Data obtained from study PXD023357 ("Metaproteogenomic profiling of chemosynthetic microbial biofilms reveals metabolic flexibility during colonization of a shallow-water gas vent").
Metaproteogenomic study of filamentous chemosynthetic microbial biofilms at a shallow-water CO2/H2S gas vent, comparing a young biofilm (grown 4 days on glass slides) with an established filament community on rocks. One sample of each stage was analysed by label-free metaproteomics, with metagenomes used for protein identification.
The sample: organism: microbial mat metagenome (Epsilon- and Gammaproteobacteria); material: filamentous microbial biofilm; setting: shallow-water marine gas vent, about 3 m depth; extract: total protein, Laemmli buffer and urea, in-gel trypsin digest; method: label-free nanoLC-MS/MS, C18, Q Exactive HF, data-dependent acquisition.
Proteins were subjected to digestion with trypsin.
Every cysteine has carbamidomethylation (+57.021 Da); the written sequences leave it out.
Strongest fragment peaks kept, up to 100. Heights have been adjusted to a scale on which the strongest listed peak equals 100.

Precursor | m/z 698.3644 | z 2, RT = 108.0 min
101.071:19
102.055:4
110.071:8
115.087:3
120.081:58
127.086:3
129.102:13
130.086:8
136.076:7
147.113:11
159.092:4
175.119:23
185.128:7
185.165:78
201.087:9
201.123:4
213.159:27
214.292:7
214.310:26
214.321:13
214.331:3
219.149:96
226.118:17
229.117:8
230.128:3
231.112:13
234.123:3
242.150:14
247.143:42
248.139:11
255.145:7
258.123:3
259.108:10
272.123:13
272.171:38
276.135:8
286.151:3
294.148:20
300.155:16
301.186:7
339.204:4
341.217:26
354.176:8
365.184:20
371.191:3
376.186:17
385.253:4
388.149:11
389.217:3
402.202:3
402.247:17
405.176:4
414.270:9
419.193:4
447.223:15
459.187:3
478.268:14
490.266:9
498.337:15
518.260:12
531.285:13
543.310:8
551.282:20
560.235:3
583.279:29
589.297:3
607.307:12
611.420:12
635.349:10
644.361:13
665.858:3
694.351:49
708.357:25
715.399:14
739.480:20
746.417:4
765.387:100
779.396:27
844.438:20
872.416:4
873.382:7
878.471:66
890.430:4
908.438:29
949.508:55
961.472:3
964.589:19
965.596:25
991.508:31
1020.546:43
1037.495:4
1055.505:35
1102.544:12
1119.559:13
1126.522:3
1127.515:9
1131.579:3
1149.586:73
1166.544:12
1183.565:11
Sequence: FVEAAIAYEVQR - secure
PTMs: none
Elemental formula: C64H98N16O19
Error: -3.7 ppm
Observed mass: 1394.714 Da
Fragment ions:
175.119 y1
402.247 y3
531.285 y4
694.351 y5
765.387 y6
878.471 y7
949.508 y8
1020.546 y9
1149.586 y10
247.143 b2
376.186 b3
447.223 b4
518.260 b5
286.151 y2-17
1131.579 y10-18
219.149 a2
490.266 a5
185.128 internal AI
201.087 internal EA
201.123 internal VE-28
229.117 internal VE
272.123 internal EAA
300.155 internal VEA
371.191 internal VEAA
101.071 immonium Q
102.055 immonium E
120.081 immonium F
136.076 immonium Y